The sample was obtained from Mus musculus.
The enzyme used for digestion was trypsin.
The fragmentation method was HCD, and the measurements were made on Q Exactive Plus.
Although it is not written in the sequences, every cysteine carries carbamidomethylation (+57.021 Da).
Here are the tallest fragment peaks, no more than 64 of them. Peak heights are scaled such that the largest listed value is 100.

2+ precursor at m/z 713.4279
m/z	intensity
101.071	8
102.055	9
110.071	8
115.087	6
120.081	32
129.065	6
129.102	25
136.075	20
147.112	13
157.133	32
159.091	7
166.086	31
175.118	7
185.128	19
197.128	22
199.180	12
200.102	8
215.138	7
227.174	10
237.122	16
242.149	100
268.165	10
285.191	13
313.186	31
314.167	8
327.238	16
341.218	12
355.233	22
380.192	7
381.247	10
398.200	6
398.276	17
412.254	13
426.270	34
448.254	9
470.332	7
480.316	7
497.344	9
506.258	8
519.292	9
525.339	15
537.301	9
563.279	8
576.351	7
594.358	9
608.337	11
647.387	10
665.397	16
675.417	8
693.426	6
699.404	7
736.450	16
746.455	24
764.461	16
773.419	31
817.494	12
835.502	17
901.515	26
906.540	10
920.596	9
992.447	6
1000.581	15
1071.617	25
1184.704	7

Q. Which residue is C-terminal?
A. Phenylalanine (F).

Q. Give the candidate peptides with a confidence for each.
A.
- GALLAVKPLGPTAAF [very high]

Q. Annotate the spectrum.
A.
242.15: b3
426.27: b5
157.13: internal-AL-CO
120.08: Imm-F
166.09: y1
773.42: y8
901.52: y9
1071.62: y11
355.23: b4
185.13: internal-AL
398.28: a5
327.24: a4
237.12: y2
1000.58: y10
525.34: b6
199.18: internal-LL-CO
268.17: internal-PLG
227.17: internal-LL
537.30: internal-PLGPTA
920.60: b10
497.34: a6
506.26: y5
563.28: y6
101.07: a2
1184.70: y12
129.07: b2

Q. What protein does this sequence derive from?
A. Phosphatidylinositol 4-phosphate 5-kinase type-1 gamma (Pip5k1c, O70161), residues 460 to 474.

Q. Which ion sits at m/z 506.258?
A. That peak, m/z 506.258, is y5: the last 5 residues (PTAAF), charge 1+.

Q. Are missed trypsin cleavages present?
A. None present.